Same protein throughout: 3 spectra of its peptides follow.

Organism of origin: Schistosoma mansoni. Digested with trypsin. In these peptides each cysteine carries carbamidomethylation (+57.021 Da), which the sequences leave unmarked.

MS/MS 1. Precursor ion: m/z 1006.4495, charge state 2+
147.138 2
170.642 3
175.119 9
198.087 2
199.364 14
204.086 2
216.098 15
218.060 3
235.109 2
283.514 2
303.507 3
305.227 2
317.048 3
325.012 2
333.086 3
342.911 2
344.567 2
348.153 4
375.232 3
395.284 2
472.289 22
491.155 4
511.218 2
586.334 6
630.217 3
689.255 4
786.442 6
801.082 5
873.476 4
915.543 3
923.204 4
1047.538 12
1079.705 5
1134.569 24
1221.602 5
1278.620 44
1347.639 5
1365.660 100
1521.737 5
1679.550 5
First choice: NTDCGVSGSSSSSSLNPLSR
Reliability: near certain, 99%
Ions assigned:
1365.66 y14
1278.62 y13
1134.57 y11
472.29 y4
216.10 b2
1047.54 y10
175.12 y1
586.33 y5
786.44 y7
1521.74 y16
1221.60 y12
1347.64 y14-H2O
873.48 y8
491.16 b4
333.09 internal DCG
375.23 y3
218.06 internal CG
630.22 b6-NH3
198.09 b2-H2O

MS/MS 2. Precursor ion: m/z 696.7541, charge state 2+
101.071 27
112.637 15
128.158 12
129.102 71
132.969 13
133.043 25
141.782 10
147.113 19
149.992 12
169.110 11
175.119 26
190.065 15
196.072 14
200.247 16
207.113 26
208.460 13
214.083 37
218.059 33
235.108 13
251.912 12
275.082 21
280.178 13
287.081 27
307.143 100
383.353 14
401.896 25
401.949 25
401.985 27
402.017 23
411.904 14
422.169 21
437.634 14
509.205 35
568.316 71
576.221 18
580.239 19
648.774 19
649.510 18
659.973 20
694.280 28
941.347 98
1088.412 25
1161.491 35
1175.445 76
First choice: GCSFSCNASDCK
Reliability: near certain, 99%
Ions assigned:
307.14 y2
941.35 y8
1175.45 y10
129.10 y1-H2O
509.21 y4
218.06 b2
694.28 y6
287.08 b3-H2O
207.11 internal SF-CO
1088.41 y9
133.04 Imm-C(cam)
422.17 y3
275.08 internal CN
147.11 y1
580.24 y5
190.07 a2
235.11 internal SF

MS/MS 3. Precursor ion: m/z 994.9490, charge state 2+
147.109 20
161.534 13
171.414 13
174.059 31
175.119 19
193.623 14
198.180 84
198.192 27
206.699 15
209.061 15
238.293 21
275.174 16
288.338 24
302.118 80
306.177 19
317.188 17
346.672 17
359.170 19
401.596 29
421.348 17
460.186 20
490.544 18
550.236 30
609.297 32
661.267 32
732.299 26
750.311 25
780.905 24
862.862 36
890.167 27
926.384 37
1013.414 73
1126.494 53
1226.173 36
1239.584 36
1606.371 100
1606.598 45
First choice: [Acetyl]-MQFTEALLSSDDASFER
Reliability: near certain, 99%
Ions assigned:
302.12 b2
1013.41 y9
1126.49 y10
926.38 y8
1239.58 y11
609.30 y5
661.27 b5-H2O
174.06 b1
550.24 b4
732.30 b6-H2O
750.31 b6
175.12 y1

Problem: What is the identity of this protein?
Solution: E3 ubiquitin-protein ligase (A0A5K4FDD6).